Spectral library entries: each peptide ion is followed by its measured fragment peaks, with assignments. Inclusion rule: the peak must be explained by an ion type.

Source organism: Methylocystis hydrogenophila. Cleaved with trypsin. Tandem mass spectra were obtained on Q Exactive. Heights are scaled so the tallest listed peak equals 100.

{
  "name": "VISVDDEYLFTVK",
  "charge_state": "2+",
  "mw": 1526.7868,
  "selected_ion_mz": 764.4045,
  "mz_array": [120.081, 129.102, 130.087, 136.076, 147.113, 159.113, 173.129, 185.165, 187.108, 201.124, 213.160, 215.103, 246.181, 282.181, 300.192, 302.135, 347.229, 360.103, 381.250, 494.297, 523.167, 607.383, 770.445, 899.488, 1014.514, 1129.542, 1228.611, 1297.630, 1315.643],
  "intensity_array": [8, 5, 3, 8, 7, 20, 3, 100, 10, 7, 37, 4, 4, 18, 13, 4, 10, 3, 3, 17, 4, 8, 8, 6, 10, 29, 10, 3, 53],
  "annotation": ["Imm-F", "y1-H2O", "y1-NH3", "Imm-Y", "y1", "int SV-CO", "int IS-CO", "a2", "int SV", "int IS", "b2", "int VD", "y2", "b3-H2O", "b3", "int SVD", "y3", "int DDE", "b4-H2O", "y4", "int DDEY", "y5", "y6", "y7", "y8", "y9", "y10", "y11-H2O", "y11"]
}
Match probability: 90%

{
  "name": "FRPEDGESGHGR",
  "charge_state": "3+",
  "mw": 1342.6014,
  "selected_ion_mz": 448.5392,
  "mz_array": [102.055, 110.072, 120.081, 145.060, 175.119, 185.104, 213.614, 232.141, 257.130, 287.150, 304.177, 312.646, 341.156, 350.163, 369.198, 426.221, 442.540, 513.254, 530.271, 645.297, 702.320, 831.362],
  "intensity_array": [54, 100, 26, 10, 57, 53, 38, 56, 56, 54, 36, 30, 11, 35, 32, 71, 54, 75, 31, 43, 72, 39],
  "annotation": ["Imm-E", "Imm-H", "Imm-F", "int SG", "y1", "y3²⁺", "y4²⁺", "y2", "y5²⁺", "b2-NH3", "b2", "y6-H2O²⁺", "y7-H2O²⁺", "y7²⁺", "y3", "y4", "parent-H2O³⁺", "y5", "b4", "b5", "b6", "b7"]
}
Match probability: 99%

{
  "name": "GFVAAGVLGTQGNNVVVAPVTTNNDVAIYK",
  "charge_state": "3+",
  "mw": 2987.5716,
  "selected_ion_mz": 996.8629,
  "mz_array": [304.166, 310.176, 375.203, 446.238, 494.300, 503.260, 574.339, 584.319, 593.367, 602.331, 667.851, 703.370, 715.416, 822.436, 936.474, 937.475, 1037.526, 1138.578, 1237.651, 1286.637, 1317.675, 1334.697, 1385.712, 1405.732, 1504.804, 1603.868],
  "intensity_array": [18, 18, 12, 14, 11, 19, 12, 10, 8, 30, 32, 12, 26, 8, 8, 9, 20, 32, 9, 10, 8, 100, 10, 31, 24, 12],
  "annotation": ["b3", "y2", "b4", "b5", "y4", "b6", "a7", "b7-H2O", "y5", "b7", "y12²⁺", "y13²⁺", "b8", "y7", "y8", "y8 iso1", "y9", "y10", "y11", "b14", "y12-NH3", "y12", "b15", "y13", "y14", "y15"]
}
Match probability: 99%